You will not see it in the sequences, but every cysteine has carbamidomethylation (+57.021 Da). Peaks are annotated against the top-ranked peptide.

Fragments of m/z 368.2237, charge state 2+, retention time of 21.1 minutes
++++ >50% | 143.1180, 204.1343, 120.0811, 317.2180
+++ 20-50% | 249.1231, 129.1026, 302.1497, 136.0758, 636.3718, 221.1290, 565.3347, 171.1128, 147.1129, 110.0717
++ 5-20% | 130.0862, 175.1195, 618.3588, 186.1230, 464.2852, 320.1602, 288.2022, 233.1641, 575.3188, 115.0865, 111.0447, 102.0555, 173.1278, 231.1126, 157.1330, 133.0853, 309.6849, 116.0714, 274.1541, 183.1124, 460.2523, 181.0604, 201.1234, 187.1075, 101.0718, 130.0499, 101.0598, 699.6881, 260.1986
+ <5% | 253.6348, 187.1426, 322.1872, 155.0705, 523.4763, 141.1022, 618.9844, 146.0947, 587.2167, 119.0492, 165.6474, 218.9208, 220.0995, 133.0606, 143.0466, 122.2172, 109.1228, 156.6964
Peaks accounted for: y1 (147.1129); y2 (204.1343); y3 (317.2180); y4 (464.2852); y5 (565.3347); y6 (636.3718); b2 (171.1128); y1-H2O (129.1026); y1-NH3 (130.0862); y2-H2O (186.1230); y2-NH3 (187.1075); y6-H2O (618.3588); y6-H2O++ (309.6849); a2 (143.1180); TF-CO internal (221.1290); TF-H2O internal (231.1126); TF internal (249.1231); ATF-H2O internal (302.1497); ATF internal (320.1602); imm. F (120.0811)
Ranked matches: {"VATFIGK": "very strong"}
Molecular formula: C35H58N8O9
Precursor mass error: +0.2 ppm
Share of listed intensity explained: 70%

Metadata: The proteins were cleaved with trypsin. Acquisition details: instrument Q Exactive HF, fragmentation HCD.